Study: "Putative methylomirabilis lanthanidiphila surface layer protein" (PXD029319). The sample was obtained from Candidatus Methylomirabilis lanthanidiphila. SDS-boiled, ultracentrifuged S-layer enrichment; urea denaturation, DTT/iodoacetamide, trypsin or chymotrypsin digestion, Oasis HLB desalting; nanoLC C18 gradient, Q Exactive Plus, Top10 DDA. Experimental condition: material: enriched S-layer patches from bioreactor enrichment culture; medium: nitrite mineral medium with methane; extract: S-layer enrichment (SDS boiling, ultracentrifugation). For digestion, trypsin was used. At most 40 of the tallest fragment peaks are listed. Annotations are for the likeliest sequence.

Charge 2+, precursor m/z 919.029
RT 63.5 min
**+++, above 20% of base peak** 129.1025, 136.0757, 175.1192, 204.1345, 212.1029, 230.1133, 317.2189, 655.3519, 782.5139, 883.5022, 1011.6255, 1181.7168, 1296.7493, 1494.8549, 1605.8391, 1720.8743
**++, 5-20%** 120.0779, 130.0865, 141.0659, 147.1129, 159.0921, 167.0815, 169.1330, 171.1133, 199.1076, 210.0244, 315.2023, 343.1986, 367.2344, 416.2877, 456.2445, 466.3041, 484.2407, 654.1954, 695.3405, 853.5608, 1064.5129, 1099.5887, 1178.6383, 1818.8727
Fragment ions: y1-H2O at 129.1025, y1-NH3 at 130.0865, b2-H2O at 141.0659, y1 at 147.1129, internal GI at 171.1133, internal PT at 199.1076, y2 at 204.1345, b3-H2O at 212.1029, b3 at 230.1133, a4 at 315.2023, y3 at 317.2189, b4 at 343.1986, internal PGLV at 367.2344, y4 at 416.2877, internal PGLVV at 466.3041, internal PTDGI at 484.2407, b8-H2O at 695.3405, y8 at 782.5139, y11 at 1011.6255, y13 at 1181.7168, y14 at 1296.7493, y16 at 1494.8549
Putative IDs:
#1 GTALPTDGIGTAPGLVVIGK | high, 99%
Mods: none
Calculated monoisotopic mass: 1836.0357 Da
Taxon: Candidatus Methylomirabilis
Neutral mass: 1836.043 Da
Peptide ends: one end was not made by the enzyme
Stretches of unproven order: G1-A3, P5-T6, G8-I9, G10-A12, P13-V16